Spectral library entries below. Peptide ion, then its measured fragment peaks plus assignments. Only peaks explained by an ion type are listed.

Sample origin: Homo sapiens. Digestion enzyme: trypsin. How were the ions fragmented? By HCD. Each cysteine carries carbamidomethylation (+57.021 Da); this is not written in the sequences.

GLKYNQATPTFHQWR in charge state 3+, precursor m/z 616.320
- 101.071 | 27 <Q immonium>
- 110.072 | 47 <H immonium>
- 120.081 | 62 <F immonium>
- 136.076 | 69 <Y immonium>
- 143.118 | 59 <a2>
- 158.092 | 7 <y1-NH3>
- 171.113 | 27 <b2>
- 175.119 | 42 <y1>
- 243.109 | 11 <int(NQ)>
- 313.659 | 12 <y4++>
- 361.195 | 11 <y2>
- 387.192 | 7 <y5++>
- 462.268 | 7 <b4>
- 486.245 | 10 <y7++>
- 489.257 | 10 <y3>
- 576.324 | 6 <b5>
- 626.317 | 42 <y4>
- 773.382 | 35 <y5>
- 874.433 | 25 <y6>
- 954.462 | 8 <y7-NH3>
- 971.484 | 100 <y7>
- 1072.521 | 9 <y8>
- 1143.573 | 19 <y9>
P(correct): 90%

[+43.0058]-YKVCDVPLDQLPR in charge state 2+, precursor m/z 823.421
- 136.075 | 23 <Y immonium>
- 175.119 | 6 <y1>
- 179.081 | 6 <a1>
- 255.145 | 4 <y2-NH3>
- 272.171 | 18 <y2>
- 276.066 | 4 <int(CD)>
- 318.143 | 6 <b2-NH3>
- 335.170 | 8 <b2>
- 375.133 | 16 <int(VCD)>
- 416.231 | 4 <b3-H2O>
- 434.241 | 24 <b3>
- 495.304 | 4 <y4-H2O>
- 513.314 | 56 <y4>
- 628.341 | 4 <y5>
- 838.477 | 100 <y7>
- 937.546 | 35 <y8>
- 1052.572 | 17 <y9>
- 1212.608 | 47 <y10>
- 1311.683 | 37 <y11>
P(correct): 99%

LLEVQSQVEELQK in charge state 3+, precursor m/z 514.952
- 129.103 | 17 <y1-H2O>
- 147.113 | 15 <y1>
- 199.181 | 63 <a2>
- 227.176 | 48 <b2>
- 258.145 | 22 <y2-NH3>
- 356.220 | 52 <b3>
- 358.160 | 10 <int(VEE)>
- 388.256 | 12 <y3>
- 455.288 | 11 <b4>
- 517.302 | 11 <y4>
- 646.342 | 100 <y5>
- 745.413 | 85 <y6>
- 960.508 | 15 <y8>
P(correct): 99%

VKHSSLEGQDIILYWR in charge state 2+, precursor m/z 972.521
- 110.072 | 62 <H immonium>
- 136.076 | 11 <Y immonium>
- 175.119 | 45 <y1>
- 207.088 | 13 <int(HS-H2O)>
- 210.160 | 8 <b2-H2O>
- 225.098 | 52 <int(HS)>
- 228.170 | 12 <b2>
- 344.172 | 14 <y2-NH3>
- 347.218 | 39 <b3-H2O>
- 361.198 | 49 <y2>
- 524.261 | 66 <y3>
- 637.343 | 52 <y4>
- 750.429 | 43 <y5>
- 781.419 | 14 <b7>
- 849.931 | 74 <y14-H2O++>
- 858.941 | 89 <y14++>
- 863.519 | 76 <y6>
- 913.992 | 9 <y15-H2O++>
- 963.526 | 11 <precursor-H2O++>
- 964.014 | 13 <precursor-NH3++>
- 978.538 | 36 <y7>
- 1163.627 | 100 <y9>
- 1292.666 | 67 <y10>
- 1405.745 | 39 <y11>
- 1492.783 | 62 <y12>
- 1579.814 | 99 <y13>
P(correct): 99%

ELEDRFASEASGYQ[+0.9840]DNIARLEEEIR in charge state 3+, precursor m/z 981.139
- 120.080 | 4 <F immonium>
- 136.075 | 12 <Y immonium>
- 158.092 | 4 <y1-NH3>
- 175.118 | 24 <y1>
- 215.138 | 8 <a2>
- 288.202 | 57 <y2>
- 417.245 | 8 <y3>
- 546.287 | 7 <y4>
- 621.842 | 47 <y10++>
- 643.305 | 3 <b5>
- 679.356 | 9 <y11++>
- 788.414 | 7 <y6>
- 857.406 | 14 <y22+++>
- 857.740 | 25 <y22+++ isotope>
- 927.495 | 4 <y7-NH3>
- 932.953 | 6 <y16++>
- 933.455 | 13 <y16++ isotope>
- 938.115 | 4 <y24+++>
- 975.126 | 31 <precursor-H2O+++>
- 975.459 | 100 <precursor-NH3+++>
- 998.527 | 13 <y8-NH3>
- 1040.991 | 9 <y18++>
- 1076.506 | 6 <y19++>
- 1077.008 | 12 <y19++ isotope>
- 1077.487 | 10 <b9>
- 1150.038 | 6 <y20++>
- 1150.542 | 15 <y20++ isotope>
- 1263.072 | 6 <b22++>
- 1263.570 | 11 <b22++ isotope>
- 1318.590 | 6 <b23-H2O++>
- 1319.085 | 12 <b23-NH3++>
- 1327.591 | 20 <b23++>
- 1328.093 | 45 <b23++ isotope>
- 1384.147 | 3 <b24++>
- 1699.707 | 10 <b15>
- 1700.706 | 13 <b15 isotope>
P(correct): 90%